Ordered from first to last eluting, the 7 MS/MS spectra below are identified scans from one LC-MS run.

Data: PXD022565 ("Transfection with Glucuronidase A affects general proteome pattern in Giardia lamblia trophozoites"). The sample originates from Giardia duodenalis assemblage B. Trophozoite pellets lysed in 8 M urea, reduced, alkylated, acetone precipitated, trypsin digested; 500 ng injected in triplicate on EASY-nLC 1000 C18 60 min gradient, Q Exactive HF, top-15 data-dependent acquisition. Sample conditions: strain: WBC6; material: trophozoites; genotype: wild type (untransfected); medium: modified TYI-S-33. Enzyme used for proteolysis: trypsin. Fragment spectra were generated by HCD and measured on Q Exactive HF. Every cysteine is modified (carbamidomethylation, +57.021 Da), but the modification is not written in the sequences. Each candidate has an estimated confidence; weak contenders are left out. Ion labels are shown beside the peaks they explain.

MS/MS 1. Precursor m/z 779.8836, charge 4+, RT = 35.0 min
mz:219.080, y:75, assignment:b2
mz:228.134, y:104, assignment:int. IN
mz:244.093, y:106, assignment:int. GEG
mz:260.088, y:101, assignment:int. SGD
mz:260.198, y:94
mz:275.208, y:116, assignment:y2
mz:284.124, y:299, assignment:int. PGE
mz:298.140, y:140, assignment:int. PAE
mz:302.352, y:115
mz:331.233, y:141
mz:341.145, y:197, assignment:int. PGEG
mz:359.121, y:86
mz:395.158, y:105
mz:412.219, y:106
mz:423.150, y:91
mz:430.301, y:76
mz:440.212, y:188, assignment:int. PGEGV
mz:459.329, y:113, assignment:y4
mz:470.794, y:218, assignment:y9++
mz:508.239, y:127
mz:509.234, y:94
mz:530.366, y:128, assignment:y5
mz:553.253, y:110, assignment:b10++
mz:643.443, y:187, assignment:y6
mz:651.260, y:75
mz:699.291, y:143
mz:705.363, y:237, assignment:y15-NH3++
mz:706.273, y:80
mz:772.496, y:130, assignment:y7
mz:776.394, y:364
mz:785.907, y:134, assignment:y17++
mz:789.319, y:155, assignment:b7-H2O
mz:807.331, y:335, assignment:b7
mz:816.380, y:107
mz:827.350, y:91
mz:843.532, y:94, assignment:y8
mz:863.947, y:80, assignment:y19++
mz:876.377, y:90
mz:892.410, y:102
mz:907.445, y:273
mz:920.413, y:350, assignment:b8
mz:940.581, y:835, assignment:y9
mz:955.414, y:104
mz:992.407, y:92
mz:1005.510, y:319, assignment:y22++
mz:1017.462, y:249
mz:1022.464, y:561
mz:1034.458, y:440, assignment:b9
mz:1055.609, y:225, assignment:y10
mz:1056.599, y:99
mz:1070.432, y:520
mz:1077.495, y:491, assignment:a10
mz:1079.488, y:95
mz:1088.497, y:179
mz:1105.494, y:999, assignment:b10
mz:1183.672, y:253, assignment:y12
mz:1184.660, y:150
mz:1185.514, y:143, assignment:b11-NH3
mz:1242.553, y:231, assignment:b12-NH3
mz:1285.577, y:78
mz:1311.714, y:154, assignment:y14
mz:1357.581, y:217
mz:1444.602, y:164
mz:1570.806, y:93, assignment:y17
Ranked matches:
#1 SMSRDETINAPGEGVSGDGAGADPAELAALKK via the M+2 peak 99%
Monoisotopic mass: 3113.4935 Da; Intensity explained: 62%; Stretches of unproven order: S1-M2, S3-T7, P11-E13, G14-V15, S16-D18, G19-A20, G21-A22, A29-L30

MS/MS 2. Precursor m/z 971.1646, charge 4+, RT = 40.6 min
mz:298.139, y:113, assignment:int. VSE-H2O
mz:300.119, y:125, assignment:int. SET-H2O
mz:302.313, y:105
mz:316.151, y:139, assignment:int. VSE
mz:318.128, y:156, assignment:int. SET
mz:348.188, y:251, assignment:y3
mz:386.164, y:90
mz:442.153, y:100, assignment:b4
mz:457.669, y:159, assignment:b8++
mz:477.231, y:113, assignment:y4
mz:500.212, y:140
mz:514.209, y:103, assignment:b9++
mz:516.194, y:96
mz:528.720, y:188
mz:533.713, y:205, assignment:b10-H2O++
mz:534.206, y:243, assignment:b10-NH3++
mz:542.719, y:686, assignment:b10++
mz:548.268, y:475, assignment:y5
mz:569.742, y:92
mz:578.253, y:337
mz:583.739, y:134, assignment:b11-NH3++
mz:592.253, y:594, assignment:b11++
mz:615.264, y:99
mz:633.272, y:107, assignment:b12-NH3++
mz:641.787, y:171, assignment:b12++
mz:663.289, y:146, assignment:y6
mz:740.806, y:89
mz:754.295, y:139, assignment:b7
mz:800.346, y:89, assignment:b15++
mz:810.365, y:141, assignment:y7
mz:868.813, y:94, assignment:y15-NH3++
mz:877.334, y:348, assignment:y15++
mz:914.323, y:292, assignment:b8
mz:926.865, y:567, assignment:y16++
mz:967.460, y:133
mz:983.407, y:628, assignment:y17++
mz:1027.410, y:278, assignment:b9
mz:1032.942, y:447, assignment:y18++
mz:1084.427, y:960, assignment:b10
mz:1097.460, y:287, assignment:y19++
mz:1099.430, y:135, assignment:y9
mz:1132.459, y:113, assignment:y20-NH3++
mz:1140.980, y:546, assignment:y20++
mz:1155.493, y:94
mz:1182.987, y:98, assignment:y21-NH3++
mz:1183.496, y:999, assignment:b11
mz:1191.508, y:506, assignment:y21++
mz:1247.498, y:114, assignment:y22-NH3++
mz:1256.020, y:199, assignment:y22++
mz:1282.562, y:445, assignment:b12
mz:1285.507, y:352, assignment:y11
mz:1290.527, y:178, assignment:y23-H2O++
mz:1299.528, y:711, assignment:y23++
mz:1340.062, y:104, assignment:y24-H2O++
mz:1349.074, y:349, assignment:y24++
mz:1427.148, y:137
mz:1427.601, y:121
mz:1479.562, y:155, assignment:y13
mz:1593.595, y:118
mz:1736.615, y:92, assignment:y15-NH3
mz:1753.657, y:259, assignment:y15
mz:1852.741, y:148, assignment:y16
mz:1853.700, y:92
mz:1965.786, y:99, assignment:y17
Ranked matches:
#1 SGCHPTNCLGVVSETSEVLVCNGHGECEFDAENSK via the M+2 peak 99%
Monoisotopic mass: 3878.6240 Da; Intensity explained: 88%; Stretches of unproven order: S1-H4, P5-N7, C21-N22, G23-H24, G25-E26, C27-E28, N33-K35

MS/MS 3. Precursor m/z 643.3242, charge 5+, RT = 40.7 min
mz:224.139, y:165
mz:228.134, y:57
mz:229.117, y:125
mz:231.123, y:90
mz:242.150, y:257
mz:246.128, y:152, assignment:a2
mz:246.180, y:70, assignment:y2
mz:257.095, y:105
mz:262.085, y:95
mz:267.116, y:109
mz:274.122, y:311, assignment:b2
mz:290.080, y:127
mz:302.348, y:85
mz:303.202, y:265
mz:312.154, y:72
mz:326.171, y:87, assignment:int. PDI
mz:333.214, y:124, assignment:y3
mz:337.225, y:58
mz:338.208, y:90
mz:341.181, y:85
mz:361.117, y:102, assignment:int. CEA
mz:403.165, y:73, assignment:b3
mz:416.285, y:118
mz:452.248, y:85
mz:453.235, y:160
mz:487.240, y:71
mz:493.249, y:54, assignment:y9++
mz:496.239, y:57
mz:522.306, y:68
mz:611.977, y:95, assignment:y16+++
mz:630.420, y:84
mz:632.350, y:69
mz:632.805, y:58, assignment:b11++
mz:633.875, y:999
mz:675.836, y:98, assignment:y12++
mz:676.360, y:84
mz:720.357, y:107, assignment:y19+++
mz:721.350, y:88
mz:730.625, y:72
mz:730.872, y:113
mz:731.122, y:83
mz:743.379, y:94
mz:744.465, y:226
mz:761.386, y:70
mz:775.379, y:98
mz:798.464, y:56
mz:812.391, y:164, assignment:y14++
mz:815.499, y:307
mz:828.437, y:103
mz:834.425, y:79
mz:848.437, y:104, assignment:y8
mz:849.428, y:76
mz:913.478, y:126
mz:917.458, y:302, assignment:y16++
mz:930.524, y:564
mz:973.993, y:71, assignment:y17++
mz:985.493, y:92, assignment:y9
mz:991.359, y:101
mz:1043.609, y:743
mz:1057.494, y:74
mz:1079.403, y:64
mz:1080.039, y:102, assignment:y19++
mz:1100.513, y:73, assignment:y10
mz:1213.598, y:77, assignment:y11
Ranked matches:
#1 LCEAALEKHPDIPICIHLDHGDTLESVK via the M+2 peak 90%
Monoisotopic mass: 3209.5849 Da; Intensity explained: 26%; Stretches of unproven order: L1-C2, A4-H9, P10-D11, P13-I14, C15-I16, G21-E25, V27-K28

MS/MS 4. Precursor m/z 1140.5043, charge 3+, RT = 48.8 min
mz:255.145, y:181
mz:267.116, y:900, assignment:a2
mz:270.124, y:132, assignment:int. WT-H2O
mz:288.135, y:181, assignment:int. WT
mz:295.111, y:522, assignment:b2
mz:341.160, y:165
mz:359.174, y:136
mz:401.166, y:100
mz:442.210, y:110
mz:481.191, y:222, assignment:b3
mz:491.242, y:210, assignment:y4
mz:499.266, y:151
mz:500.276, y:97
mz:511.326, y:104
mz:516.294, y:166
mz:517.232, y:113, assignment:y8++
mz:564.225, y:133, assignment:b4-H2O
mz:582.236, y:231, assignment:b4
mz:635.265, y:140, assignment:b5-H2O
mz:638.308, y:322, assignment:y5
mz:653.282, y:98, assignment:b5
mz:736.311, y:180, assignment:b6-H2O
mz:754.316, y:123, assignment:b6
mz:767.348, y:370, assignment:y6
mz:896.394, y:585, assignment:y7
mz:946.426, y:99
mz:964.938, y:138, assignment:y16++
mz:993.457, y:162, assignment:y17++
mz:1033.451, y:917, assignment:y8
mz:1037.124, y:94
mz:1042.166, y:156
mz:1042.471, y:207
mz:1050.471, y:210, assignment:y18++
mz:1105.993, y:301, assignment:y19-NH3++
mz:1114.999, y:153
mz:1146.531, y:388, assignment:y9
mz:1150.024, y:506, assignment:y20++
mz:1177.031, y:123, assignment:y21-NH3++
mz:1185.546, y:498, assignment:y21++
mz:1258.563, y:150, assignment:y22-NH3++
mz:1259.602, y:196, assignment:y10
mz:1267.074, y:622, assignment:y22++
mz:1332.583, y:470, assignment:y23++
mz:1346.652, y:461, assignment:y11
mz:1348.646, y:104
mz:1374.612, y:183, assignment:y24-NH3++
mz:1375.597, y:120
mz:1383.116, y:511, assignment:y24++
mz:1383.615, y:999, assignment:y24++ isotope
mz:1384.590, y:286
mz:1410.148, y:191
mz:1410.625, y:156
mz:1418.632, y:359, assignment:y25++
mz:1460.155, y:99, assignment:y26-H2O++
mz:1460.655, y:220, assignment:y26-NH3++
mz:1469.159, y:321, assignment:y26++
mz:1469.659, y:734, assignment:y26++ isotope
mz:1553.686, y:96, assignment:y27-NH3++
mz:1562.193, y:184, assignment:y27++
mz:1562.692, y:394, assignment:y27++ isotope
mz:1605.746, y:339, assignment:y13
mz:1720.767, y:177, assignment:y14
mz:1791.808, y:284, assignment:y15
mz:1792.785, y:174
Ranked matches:
#1 YMWTATMYAAQNGHADCVSLLHEEFGMQR via the M+2 peak 99%
Monoisotopic mass: 3416.4835 Da; Intensity explained: 83%; Stretches of unproven order: Y1-M2, A10-Q11, C17-V18, G26-R29

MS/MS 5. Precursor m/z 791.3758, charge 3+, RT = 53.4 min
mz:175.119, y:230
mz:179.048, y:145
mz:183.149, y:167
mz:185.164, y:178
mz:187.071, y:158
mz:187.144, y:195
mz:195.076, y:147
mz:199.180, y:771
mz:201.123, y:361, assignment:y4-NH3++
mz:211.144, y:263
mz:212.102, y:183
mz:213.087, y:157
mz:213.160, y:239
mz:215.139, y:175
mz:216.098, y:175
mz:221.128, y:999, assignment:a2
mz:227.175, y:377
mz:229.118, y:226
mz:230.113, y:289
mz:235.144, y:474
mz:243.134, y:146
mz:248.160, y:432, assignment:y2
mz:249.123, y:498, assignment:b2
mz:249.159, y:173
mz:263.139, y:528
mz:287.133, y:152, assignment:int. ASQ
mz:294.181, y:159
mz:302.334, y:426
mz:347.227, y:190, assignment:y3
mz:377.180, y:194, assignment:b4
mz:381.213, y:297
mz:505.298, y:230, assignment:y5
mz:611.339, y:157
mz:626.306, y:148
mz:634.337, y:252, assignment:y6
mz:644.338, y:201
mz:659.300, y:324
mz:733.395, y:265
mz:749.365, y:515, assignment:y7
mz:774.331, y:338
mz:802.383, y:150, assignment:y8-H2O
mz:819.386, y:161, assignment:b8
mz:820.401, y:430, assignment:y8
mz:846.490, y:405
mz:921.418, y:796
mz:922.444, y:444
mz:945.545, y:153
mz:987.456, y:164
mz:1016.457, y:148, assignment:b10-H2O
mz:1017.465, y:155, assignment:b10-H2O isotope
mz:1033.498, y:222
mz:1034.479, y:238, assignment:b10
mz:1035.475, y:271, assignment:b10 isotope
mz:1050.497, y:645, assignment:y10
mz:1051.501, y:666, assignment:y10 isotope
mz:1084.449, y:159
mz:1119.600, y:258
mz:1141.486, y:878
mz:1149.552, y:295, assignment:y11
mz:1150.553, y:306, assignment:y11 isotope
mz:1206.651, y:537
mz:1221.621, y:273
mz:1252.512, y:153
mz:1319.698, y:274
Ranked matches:
#1 TFAGLEEASQWVETADESAVTK via the M+3 peak 95%
Monoisotopic mass: 2368.1071 Da; Intensity explained: 37%; Stretches of unproven order: T1-F2, A3-G4, L5-A8, S9-Q10, E13-T14, S18-A19, T21-K22

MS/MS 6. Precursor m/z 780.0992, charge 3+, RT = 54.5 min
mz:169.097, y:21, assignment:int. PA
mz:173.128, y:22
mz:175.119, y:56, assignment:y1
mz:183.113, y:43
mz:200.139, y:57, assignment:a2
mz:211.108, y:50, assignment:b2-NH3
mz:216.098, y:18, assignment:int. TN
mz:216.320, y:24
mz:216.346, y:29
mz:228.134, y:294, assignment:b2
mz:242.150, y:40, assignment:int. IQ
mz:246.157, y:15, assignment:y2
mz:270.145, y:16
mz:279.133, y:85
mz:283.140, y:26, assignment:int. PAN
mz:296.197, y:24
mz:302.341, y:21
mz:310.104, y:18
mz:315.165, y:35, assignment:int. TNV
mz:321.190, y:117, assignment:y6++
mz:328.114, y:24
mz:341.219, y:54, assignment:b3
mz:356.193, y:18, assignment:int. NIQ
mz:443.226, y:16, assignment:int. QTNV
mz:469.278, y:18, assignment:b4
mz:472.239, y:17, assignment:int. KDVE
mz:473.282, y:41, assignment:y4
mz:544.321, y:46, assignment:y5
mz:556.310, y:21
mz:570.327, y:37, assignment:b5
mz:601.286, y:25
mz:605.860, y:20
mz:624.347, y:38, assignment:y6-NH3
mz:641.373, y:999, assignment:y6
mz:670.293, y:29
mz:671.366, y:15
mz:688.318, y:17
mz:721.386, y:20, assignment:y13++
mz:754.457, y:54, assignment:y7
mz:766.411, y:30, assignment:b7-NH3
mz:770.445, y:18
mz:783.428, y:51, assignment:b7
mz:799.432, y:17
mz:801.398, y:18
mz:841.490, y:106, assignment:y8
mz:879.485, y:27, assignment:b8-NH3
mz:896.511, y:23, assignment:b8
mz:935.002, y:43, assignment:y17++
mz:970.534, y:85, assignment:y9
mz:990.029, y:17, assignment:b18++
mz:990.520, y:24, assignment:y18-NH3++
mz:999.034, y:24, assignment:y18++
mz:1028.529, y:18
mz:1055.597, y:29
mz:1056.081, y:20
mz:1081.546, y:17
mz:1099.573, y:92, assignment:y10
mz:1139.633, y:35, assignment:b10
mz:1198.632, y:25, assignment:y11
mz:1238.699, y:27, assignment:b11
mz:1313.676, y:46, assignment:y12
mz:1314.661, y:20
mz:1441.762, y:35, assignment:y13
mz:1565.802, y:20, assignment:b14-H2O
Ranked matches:
#1 LNIQTNVIKDVEESIPANLAR via the M+1 peak 99%
Monoisotopic mass: 2336.2700 Da; Intensity explained: 83%; Stretches of unproven order: L1-N2, N6-V7

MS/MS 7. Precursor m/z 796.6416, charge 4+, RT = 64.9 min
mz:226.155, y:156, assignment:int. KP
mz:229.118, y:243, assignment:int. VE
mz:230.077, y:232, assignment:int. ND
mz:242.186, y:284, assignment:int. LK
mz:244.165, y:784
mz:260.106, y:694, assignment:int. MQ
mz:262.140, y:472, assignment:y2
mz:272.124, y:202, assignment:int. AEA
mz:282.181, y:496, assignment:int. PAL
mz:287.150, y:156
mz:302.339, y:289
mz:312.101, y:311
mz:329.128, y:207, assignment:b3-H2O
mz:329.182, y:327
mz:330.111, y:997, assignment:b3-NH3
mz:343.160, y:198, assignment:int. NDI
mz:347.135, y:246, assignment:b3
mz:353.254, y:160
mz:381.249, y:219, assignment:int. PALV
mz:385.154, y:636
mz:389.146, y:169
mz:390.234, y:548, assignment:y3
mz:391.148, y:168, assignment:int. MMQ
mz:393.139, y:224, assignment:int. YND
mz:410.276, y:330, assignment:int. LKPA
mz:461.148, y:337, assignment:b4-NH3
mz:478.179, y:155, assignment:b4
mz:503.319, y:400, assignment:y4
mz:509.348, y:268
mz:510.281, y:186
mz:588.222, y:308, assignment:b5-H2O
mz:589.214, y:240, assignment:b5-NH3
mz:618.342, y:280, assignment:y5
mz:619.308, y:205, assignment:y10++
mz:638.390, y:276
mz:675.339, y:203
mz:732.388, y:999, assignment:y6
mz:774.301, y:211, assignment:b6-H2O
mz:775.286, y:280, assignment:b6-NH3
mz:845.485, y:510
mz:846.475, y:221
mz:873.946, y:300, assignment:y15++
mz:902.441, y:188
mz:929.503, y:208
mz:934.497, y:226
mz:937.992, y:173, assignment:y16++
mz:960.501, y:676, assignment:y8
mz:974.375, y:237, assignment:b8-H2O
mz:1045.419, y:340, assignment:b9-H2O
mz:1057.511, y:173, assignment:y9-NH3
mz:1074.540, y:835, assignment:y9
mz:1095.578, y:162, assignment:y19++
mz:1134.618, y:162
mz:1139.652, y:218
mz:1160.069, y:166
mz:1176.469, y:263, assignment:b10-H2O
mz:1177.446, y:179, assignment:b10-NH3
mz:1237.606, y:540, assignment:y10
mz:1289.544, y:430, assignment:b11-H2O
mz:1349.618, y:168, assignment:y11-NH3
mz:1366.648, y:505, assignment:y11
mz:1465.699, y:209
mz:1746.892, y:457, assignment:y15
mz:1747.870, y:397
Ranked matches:
#1 QSMMQWAEAMLKPALVEYNDINDIKDK via the M+2 peak 99%
Monoisotopic mass: 3180.5294 Da; Intensity explained: 70%; Stretches of unproven order: Q1-M3, Q5-E8, A9-L11, P13-V16, D20-I21, D26-K27